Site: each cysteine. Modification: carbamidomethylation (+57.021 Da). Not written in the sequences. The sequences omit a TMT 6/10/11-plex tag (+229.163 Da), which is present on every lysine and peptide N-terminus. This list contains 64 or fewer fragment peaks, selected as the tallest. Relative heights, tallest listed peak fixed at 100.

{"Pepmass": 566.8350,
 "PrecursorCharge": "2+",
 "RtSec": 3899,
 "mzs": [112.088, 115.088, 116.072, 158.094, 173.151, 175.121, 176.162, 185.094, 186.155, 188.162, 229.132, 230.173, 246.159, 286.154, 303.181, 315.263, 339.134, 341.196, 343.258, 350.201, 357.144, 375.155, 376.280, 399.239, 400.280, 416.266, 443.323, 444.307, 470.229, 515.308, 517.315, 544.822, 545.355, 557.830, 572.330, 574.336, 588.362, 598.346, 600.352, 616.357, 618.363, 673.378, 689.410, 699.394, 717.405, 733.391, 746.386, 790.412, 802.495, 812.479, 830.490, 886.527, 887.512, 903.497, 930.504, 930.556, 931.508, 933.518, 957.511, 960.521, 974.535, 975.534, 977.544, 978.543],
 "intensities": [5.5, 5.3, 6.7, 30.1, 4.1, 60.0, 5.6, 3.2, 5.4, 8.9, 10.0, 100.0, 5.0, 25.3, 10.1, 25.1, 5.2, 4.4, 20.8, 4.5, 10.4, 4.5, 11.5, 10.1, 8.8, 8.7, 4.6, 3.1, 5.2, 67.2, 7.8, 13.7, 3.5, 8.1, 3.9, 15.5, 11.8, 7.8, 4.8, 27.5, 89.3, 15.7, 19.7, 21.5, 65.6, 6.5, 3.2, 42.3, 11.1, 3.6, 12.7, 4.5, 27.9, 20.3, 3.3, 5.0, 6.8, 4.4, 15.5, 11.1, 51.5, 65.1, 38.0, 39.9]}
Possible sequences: {"IGDTTIGAR": 0.99}
Modified residues: only the fixed ones; Formula: C45[13C]4H86N13[15N]O16; Theoretical neutral mass: 1131.6451 Da; Mass error: +9.1 ppm; Bonds covered: 8 of 8; Protein: Phospho-2-dehydro-3-deoxyheptonate aldolase (Dhaf_1152, B8G0Z6); Protein positions: 17-25; Observed mass: 1131.655 Da; Stretches of unproven order: none
Interpreted peaks: 112.088 is Imm-R-NH3, 158.094 is y1-NH3, 175.121 is y1, 229.132 is y2-NH3, 230.173 is intact tag, 246.159 is y2, 286.154 is y3-NH3, 303.181 is y3, 315.263 is a1, 343.258 is b1, 375.155 is int. GDTT, 399.239 is y4-NH3, 400.280 is b2, 416.266 is y4, 515.308 is b3, 517.315 is y5, 557.830 is precursor-H2O++, 588.362 is a4, 598.346 is b4-H2O, 600.352 is y6-H2O, 616.357 is b4, 618.363 is y6, 689.410 is a5, 699.394 is b5-H2O, 717.405 is b5, 733.391 is y7, 790.412 is y8, 802.495 is a6, 812.479 is b6-H2O, 830.490 is b6, 887.512 is b7

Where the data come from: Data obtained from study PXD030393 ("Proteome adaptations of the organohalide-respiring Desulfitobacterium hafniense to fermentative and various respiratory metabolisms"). The analysed material came from Desulfitobacterium hafniense DCB-2. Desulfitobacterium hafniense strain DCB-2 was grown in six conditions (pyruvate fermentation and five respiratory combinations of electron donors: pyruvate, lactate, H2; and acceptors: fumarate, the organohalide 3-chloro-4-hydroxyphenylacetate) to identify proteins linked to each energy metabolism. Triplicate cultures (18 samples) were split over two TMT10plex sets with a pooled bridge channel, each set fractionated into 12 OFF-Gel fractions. Recorded for this sample: strain: DCB-2; material: cells; extract: OFF-Gel peptide fraction; fraction: 07. Proteins were digested with trypsin. Acquired on Orbitrap Fusion Lumos with HCD.